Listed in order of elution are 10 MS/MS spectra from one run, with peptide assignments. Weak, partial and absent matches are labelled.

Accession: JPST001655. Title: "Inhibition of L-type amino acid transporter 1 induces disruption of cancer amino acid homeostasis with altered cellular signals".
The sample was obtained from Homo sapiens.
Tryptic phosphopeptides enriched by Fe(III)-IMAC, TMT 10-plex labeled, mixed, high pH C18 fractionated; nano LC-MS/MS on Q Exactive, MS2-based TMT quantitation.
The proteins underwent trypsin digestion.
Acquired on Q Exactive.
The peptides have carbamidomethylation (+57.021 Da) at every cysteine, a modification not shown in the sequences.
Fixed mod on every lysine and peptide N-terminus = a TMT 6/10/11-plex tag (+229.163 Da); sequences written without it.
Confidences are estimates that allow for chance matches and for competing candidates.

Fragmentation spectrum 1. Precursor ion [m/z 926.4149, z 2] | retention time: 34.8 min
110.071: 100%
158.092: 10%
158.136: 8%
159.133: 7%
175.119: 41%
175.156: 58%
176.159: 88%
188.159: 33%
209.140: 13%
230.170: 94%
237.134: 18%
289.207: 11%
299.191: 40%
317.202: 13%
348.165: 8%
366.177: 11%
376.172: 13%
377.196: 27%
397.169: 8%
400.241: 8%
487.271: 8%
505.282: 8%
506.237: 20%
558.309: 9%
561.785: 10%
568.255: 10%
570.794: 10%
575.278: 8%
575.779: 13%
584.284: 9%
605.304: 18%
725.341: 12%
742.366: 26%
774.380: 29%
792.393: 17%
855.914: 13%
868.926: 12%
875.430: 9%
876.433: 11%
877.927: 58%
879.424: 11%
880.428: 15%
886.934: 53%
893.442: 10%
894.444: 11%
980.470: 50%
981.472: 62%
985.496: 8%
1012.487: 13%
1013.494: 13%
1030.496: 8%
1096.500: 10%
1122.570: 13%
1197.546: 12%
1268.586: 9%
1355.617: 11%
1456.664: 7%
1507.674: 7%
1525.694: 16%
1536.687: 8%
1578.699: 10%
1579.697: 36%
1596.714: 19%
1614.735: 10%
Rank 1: S[Phospho]TSATDTHHVEMAR, tentative, 45%; alternatively STSAT[Phospho]DTHHVEMAR, speculative, 20%; alternatively ST[Phospho]SATDTHHVEMAR, speculative, 10%; alternatively STS[Phospho]ATDTHHVEMAR, speculative, 10%
Peak labels for the leading candidate: 110.071 immonium H; 158.092 y1-17; 175.119 y1; 230.170 intact tag; 348.165 int. HVE-18; 366.177 int. HVE; 376.172 int. THH; 377.196 y3; 397.169 b1; 400.241 b2-98; 487.271 b3-98; 506.237 y4; 558.309 b4-98; 575.278 b9-98^2; 605.304 y5; 725.341 y6-17; 742.366 y6; 774.380 b6-98; 875.430 b7-98; 879.424 y7; 980.470 y8; 981.472 y8 M+1; 1012.487 b8-98; 1013.494 b8-98 M+1

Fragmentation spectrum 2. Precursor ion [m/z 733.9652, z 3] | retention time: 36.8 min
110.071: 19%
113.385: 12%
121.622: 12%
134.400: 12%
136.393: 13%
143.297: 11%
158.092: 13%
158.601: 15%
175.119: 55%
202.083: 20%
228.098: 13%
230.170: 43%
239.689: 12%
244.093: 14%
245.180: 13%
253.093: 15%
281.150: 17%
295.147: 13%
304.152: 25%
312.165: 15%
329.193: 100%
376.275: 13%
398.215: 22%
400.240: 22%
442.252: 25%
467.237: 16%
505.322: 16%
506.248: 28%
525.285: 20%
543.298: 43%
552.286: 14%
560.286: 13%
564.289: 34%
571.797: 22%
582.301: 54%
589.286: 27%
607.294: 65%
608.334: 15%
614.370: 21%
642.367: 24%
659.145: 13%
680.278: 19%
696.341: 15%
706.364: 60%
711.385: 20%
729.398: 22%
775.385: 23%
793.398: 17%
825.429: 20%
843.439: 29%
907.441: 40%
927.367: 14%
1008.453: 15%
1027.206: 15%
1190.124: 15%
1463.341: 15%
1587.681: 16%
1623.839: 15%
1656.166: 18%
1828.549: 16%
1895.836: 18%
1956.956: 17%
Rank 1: M[Oxidation]ETVSNASS[Phospho]SSNPSS[Phospho]PGR, speculative, 25%; alternatively M[Oxidation]ETVSNASSSS[Phospho]NPSS[Phospho]PGR, speculative, 25%; alternatively M[Oxidation]ETVSNAS[Phospho]SSSNPSS[Phospho]PGR, speculative, 20%; alternatively M[Oxidation]ETVSNASSS[Phospho]SNPSS[Phospho]PGR, speculative, 20%
Peak labels for the leading candidate: 158.092 y1-17; 175.119 y1; 230.170 intact tag; 312.165 y3-17; 329.193 y3; 398.215 y4-98; 442.252 b2-64; 506.248 b2; 543.298 b3-64; 582.301 y6-98; 589.286 b3-18; 607.294 b3; 642.367 b4-64; 680.278 y6; 696.341 y7-98; 706.364 b4; 729.398 b5-64; 775.385 b5-18; 793.398 b5; 843.439 b6-64; 907.441 b6

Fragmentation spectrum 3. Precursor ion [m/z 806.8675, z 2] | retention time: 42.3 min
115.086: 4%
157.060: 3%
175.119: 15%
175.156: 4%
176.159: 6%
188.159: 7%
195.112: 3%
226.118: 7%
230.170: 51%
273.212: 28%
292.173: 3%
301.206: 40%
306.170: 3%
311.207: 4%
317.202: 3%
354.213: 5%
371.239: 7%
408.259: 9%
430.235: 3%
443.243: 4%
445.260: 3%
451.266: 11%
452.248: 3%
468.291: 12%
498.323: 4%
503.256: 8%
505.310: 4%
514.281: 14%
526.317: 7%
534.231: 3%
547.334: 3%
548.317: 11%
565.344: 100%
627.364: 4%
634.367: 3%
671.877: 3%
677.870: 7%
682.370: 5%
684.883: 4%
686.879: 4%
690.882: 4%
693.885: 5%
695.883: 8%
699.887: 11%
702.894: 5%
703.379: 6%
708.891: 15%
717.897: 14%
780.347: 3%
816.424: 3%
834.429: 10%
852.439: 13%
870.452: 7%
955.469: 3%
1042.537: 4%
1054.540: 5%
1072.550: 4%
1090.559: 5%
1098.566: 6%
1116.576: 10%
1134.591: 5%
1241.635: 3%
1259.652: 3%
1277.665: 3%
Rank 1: APQTS[Phospho]SS[Phospho]PPPVR, tentative, 55%; alternatively APQTSS[Phospho]S[Phospho]PPPVR, tentative, 40%
Peak labels for the leading candidate: 175.119 y1; 195.112 int. PP; 226.118 int. PQ; 230.170 intact tag; 273.212 a1; 301.206 b1; 354.213 y3-17; 371.239 y3; 451.266 y4-17; 468.291 y4; 498.323 a3; 526.317 b3; 548.317 y5-17; 565.344 y5; 627.364 b4; 634.367 y6-98

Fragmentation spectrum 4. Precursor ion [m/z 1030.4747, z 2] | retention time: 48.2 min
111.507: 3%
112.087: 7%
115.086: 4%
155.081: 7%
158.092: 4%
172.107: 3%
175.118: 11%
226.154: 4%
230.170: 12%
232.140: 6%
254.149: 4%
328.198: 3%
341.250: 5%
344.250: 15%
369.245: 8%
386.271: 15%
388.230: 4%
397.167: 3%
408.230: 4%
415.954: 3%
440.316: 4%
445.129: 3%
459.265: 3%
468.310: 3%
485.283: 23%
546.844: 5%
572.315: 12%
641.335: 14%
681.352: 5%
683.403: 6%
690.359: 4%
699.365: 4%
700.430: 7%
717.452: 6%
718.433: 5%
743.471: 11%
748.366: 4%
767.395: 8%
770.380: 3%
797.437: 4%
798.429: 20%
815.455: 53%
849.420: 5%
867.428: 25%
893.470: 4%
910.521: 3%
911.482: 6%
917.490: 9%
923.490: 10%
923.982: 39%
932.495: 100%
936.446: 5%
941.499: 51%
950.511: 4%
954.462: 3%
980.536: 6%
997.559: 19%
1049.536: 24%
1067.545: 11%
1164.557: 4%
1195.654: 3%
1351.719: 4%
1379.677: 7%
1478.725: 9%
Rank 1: RVTNDIS[Phospho]PES[Phospho]SPGVGR, good, 90%; alternatively RVTNDIS[Phospho]PESS[Phospho]PGVGR, speculative, 10%
Peak labels for the leading candidate: 112.087 immonium R-17; 158.092 y1-17; 175.118 y1; 230.170 intact tag; 232.140 y2; 254.149 int. PGV; 386.271 b1; 388.230 y4; 468.310 b2-17; 485.283 y5; 572.315 y6; 641.335 y7-98; 683.403 b4-17; 700.430 b4; 770.380 y8-98; 798.429 b5-17; 815.455 b5; 867.428 y9-98; 910.521 b6-18; 997.559 b7-98

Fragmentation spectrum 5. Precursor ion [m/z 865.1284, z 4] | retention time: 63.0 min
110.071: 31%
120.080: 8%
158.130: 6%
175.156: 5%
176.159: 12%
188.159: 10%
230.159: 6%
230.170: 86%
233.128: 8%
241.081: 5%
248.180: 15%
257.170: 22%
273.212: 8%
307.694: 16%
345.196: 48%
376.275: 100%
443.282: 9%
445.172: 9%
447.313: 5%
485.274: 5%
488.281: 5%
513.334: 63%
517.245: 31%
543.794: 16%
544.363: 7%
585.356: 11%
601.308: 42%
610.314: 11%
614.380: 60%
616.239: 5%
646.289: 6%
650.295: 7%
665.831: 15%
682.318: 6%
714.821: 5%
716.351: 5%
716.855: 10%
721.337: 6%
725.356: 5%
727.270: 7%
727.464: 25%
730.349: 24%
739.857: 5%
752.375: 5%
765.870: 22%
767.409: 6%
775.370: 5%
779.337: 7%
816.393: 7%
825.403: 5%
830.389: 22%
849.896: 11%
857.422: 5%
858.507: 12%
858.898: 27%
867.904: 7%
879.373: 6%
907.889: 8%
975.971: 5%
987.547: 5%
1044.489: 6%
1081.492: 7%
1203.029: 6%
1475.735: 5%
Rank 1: DGDEKT[Phospho]DEEAEGPYS[Phospho]DNEMLTHK, tentative, 60%; alternatively DGDEKT[Phospho]DEEAEGPY[Phospho]SDNEMLTHK, tentative, 40%
Peak labels for the leading candidate: 110.071 immonium H; 230.170 intact tag; 257.170 y2^2; 307.694 y3^2; 345.196 b1; 376.275 y1; 485.274 y6-18^2; 513.334 y2; 517.245 b3; 543.794 b6-98^2; 601.308 b7-98^2; 614.380 y3; 646.289 b4; 650.295 b7^2; 665.831 b8-98^2; 714.821 b8^2; 727.464 y4; 730.349 b9-98^2; 765.870 b10-98^2; 779.337 b9^2; 830.389 b11-98^2; 858.507 y5; 858.898 b12-98^2; 879.373 b11^2; 907.889 b12^2; 987.547 y6

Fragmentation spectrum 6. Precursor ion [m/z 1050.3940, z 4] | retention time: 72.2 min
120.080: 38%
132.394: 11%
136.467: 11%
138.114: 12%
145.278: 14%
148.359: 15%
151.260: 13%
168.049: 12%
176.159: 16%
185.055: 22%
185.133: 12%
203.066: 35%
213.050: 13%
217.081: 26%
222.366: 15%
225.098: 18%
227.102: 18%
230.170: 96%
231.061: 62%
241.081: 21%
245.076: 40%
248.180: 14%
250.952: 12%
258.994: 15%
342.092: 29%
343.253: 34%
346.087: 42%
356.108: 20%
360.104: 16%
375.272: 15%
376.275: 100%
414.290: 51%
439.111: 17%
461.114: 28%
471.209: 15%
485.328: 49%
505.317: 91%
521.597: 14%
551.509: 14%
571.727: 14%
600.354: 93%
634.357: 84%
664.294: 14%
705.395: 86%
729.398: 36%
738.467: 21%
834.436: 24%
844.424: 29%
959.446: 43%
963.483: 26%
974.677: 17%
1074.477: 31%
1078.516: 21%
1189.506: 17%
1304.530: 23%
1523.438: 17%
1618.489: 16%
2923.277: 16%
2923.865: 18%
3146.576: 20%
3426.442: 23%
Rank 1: unknown

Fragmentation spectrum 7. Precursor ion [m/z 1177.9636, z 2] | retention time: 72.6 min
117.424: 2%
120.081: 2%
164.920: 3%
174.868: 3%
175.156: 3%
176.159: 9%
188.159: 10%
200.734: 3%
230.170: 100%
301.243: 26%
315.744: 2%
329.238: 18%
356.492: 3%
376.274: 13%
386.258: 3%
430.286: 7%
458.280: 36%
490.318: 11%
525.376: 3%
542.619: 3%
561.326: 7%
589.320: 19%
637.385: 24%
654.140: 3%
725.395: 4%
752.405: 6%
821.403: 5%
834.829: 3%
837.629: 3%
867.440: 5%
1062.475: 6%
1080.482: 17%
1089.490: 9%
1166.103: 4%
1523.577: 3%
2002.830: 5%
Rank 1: VEMYS[Phospho]GS[Phospho]DDDDDFNK, good, 90%
Peak labels: 120.081 immonium F; 230.170 intact tag; 301.243 a1; 329.238 b1; 376.274 y1; 430.286 a2; 458.280 b2; 490.318 y2; 561.326 a3; 589.320 b3; 637.385 y3; 752.405 y4; 821.403 b5-98; 867.440 y5

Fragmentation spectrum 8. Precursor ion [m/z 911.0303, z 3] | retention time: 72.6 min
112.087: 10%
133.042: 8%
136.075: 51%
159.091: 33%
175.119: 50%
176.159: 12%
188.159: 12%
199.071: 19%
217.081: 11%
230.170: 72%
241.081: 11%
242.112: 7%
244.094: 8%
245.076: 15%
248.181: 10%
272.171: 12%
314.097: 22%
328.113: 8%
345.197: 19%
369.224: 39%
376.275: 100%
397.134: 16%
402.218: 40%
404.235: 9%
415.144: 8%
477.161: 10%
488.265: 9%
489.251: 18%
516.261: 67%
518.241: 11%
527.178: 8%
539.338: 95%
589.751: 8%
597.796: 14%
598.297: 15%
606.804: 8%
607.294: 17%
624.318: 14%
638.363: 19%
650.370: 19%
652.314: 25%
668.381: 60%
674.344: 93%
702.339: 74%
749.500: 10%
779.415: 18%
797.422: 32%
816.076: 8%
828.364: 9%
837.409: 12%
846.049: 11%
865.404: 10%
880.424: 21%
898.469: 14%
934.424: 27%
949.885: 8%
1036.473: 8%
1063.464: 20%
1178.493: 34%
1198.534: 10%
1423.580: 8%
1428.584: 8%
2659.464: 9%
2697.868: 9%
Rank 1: DSGYIDCWDSERS[Phospho]DSLS[Phospho]PPR, tentative, 50%; alternatively DSGYIDCWDS[Phospho]ERSDSLS[Phospho]PPR, speculative, 15%; alternatively DSGYIDCWDSERS[Phospho]DS[Phospho]LSPPR, speculative, 10%
Peak labels for the leading candidate: 112.087 immonium R-17; 133.042 immonium C(cam); 136.075 immonium Y; 159.091 immonium W; 175.119 y1; 230.170 intact tag; 272.171 y2; 345.197 b1; 369.224 y3; 404.235 a2; 489.251 b3; 624.318 a4; 638.363 y6-98; 652.314 b4; 880.424 b6; 1428.584 b10

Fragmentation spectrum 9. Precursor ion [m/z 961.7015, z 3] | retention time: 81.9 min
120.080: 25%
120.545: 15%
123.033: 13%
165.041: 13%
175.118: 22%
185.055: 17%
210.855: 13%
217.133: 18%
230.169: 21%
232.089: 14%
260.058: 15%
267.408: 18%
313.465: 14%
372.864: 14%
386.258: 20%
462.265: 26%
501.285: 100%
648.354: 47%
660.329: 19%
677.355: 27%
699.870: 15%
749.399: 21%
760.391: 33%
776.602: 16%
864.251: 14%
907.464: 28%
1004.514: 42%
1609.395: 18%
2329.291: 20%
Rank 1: GVDFES[Phospho]S[Phospho]EDDDDDPFM[Oxidation]NTSSLR, good, 85%
Peak labels: 120.080 immonium F; 175.118 y1; 230.169 intact tag; 386.258 b2; 462.265 y4; 501.285 b3; 648.354 b4; 660.329 y6-17; 677.355 y6; 760.391 y7-64; 907.464 y8-64; 1004.514 y9-64

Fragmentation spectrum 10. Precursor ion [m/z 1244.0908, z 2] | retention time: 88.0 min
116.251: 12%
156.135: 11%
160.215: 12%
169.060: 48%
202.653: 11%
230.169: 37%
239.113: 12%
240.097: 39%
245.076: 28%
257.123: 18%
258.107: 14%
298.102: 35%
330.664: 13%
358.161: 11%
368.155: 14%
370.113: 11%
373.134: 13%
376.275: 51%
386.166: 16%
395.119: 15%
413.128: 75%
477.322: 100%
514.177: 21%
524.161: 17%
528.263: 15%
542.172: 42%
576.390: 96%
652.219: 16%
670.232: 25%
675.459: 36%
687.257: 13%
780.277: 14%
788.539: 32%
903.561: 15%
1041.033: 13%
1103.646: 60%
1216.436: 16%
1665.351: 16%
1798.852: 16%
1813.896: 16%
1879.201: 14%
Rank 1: no confident match